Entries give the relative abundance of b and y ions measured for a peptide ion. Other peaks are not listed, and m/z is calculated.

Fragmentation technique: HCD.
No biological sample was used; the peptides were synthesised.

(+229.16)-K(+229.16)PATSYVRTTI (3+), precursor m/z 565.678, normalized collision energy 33
233.150	9	y2
294.218	100	b1 2+
378.263	18	b3 2+
428.786	12	b4 2+
472.302	9	b5 2+
553.834	26	b6 2+
554.803	15	y10 2+
587.428	24	b1
589.367	6	y5
603.368	18	b7 2+
752.430	3	y6
839.462	6	y7
940.510	9	y8
1108.600	41	y10

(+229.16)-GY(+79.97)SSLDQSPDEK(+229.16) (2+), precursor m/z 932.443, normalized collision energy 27
287.192	5	b1
376.276	36	y1
505.318	100	y2
530.221	10	b2
617.253	7	b3
620.345	4	y3
704.285	5	b4
717.398	43	y4
804.430	25	y5
817.369	12	b5
1047.516	11	y7
1060.455	18	b7
1147.487	13	b8
1160.600	3	y8
1247.632	2	y9
1334.664	4	y10
1359.567	42	b10
1488.609	12	b11
1577.693	1	y11

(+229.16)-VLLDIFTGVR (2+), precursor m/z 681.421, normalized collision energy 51
175.119	66	y1
274.187	3	y2
329.239	56	b1
331.209	8	y3
432.257	6	y4
442.323	34	b2
555.407	15	b3
579.325	5	y5
670.434	100	b4
692.409	22	y6
783.518	9	b5
807.436	3	y7
920.520	1	y8
1033.604	1	y9

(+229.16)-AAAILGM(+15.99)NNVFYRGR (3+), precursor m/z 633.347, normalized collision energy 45
175.119	22	y1
232.140	13	y2
276.156	1	y4 2+
301.207	22	b1
349.690	3	y5 2+
372.244	41	b2
388.242	2	y3
399.224	3	y6 2+
443.282	100	b3
456.246	3	y7 2+
513.267	2	y8 2+
551.305	2	y4
556.366	65	b4
669.450	13	b5
698.373	4	y5
726.471	14	b6

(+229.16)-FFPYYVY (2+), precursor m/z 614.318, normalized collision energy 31
182.081	14	y1
281.150	10	y2
377.239	8	b1
524.307	38	b2
621.360	4	b3
784.423	100	b4
947.486	76	b5
1046.555	8	b6

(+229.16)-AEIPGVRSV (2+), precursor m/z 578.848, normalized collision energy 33
118.086	3	y1
205.118	20	y2
301.207	25	b1
361.219	3	y3
430.250	75	b2
476.793	100	b7 2+
517.309	4	y5
520.309	25	b8 2+
543.334	96	b3
614.362	60	y6
640.387	2	b4
697.408	30	b5
727.446	40	y7
796.477	24	b6
856.489	20	y8

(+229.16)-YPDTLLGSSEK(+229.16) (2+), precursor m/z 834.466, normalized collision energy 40
376.276	52	y1
393.234	100	b1
490.286	3	b2
505.318	13	y2
592.350	19	y3
605.313	46	b3
679.382	14	y4
706.361	16	b4
736.404	39	y5
819.445	11	b5
849.488	18	y6
932.529	5	b6
962.572	5	y7
989.551	3	b7
1063.620	10	y8
1076.583	1	b8
1178.647	2	y9
1275.699	14	y10
1292.657	1	b10

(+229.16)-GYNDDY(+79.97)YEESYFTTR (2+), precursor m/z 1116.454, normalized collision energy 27
175.119	51	y1
276.167	23	y2
287.192	22	b1
377.214	27	y3
450.255	29	b2
524.283	30	y4
564.298	30	b3
679.325	89	b4
687.346	18	y5
774.378	62	y6
794.352	100	b5
903.421	38	y7
1037.381	17	b6
1329.487	22	b8
1438.556	61	y10
1458.530	31	b9
1553.583	54	y11
1708.625	10	b11
1855.694	11	b12

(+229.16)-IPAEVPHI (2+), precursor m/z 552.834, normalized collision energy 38
269.161	36	y2
343.254	58	b1
366.214	57	y3
440.307	2	b2
465.282	2	y4
487.287	6	b7 2+
511.344	10	b3
640.387	100	b4
739.455	72	b5
762.414	4	y7